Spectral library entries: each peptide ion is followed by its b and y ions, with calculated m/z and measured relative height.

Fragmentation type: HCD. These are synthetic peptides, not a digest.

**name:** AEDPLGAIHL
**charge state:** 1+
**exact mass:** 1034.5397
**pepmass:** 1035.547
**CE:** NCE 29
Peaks
269.1608 (int. 86) (y(2)), 316.1139 (int. 4) (b(3)),
382.2449 (int. 29) (y(3)), 413.1667 (int. 3) (b(4)),
453.2820 (int. 10) (y(4)), 510.3035 (int. 25) (y(5)),
526.2507 (int. 2) (b(5)), 583.2722 (int. 10) (b(6)),
623.3875 (int. 3) (y(6)), 654.3093 (int. 61) (b(7)),
720.4403 (int. 100) (y(7)), 767.3934 (int. 44) (b(8)),
835.4672 (int. 11) (y(8)), 904.4523 (int. 32) (b(9))

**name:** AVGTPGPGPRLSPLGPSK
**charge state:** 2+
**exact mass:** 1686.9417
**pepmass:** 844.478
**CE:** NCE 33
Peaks
147.1128 (int. 9) (y(1)), 171.1128 (int. 20) (b(2)),
228.1343 (int. 16) (b(3)), 234.1448 (int. 7) (y(2)),
329.1819 (int. 11) (b(4)), 331.1976 (int. 27) (y(3)),
388.2191 (int. 38) (y(4)), 501.3031 (int. 3) (y(5)),
545.8038 (int. 2) (b(12)++), 594.3302 (int. 2) (b(13)++),
598.3559 (int. 15) (y(6)), 603.3537 (int. 11) (y(12)++),
631.8644 (int. 6) (y(13)++), 679.3830 (int. 1) (b(15)++),
680.3908 (int. 100) (y(14)++), 685.3879 (int. 4) (y(7)),
730.9146 (int. 9) (y(15)++), 759.4254 (int. 23) (y(16)++),
808.9596 (int. 4) (y(17)++), 1003.5684 (int. 2) (b(11)),
1051.6259 (int. 6) (y(10)), 1090.6003 (int. 14) (b(12)),
1108.6473 (int. 3) (y(11)), 1187.6531 (int. 3) (b(13)),
1205.7001 (int. 14) (y(12)), 1262.7216 (int. 11) (y(13)),
1300.7372 (int. 18) (b(14)), 1357.7587 (int. 21) (b(15)),
1359.7743 (int. 75) (y(14)), 1460.8220 (int. 1) (y(15)),
1517.8435 (int. 9) (y(16)), 1541.8435 (int. 2) (b(17))

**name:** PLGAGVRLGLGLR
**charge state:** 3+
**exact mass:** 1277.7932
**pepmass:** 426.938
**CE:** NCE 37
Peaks
175.1190 (int. 35) (y(1)), 211.1441 (int. 6) (b(2)),
268.1656 (int. 3) (b(3)), 288.2030 (int. 2) (y(2)),
345.2245 (int. 5) (y(3)), 392.7612 (int. 2) (y(7)++),
442.2954 (int. 1) (y(8)++), 458.3085 (int. 3) (y(4)),
470.8062 (int. 6) (y(9)++), 506.3247 (int. 7) (y(10)++),
515.3300 (int. 24) (y(5)), 534.8354 (int. 100) (y(11)++),
591.3775 (int. 83) (y(12)++), 628.4141 (int. 25) (y(6))

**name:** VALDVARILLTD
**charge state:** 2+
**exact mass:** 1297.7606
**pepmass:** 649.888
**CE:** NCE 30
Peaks
134.0448 (int. 8) (y(1)), 171.1128 (int. 60) (b(2)),
235.0925 (int. 100) (y(2)), 284.1969 (int. 9) (b(3)),
348.1765 (int. 16) (y(3)), 363.2189 (int. 12) (b(7)++),
399.2238 (int. 22) (b(4)), 419.7609 (int. 14) (b(8)++),
461.2606 (int. 2) (y(4)), 476.3029 (int. 6) (b(9)++),
574.3447 (int. 1) (y(5)), 583.3688 (int. 2) (b(11)++),
725.4304 (int. 13) (b(7)), 730.4457 (int. 8) (y(6)),
801.4828 (int. 37) (y(7)), 838.5145 (int. 31) (b(8)),
900.5513 (int. 24) (y(8)), 951.5986 (int. 58) (b(9)),
1015.5782 (int. 50) (y(9)), 1064.6826 (int. 52) (b(10)),
1128.6624 (int. 38) (y(10)), 1165.7303 (int. 2) (b(11)),
1199.6995 (int. 12) (y(11))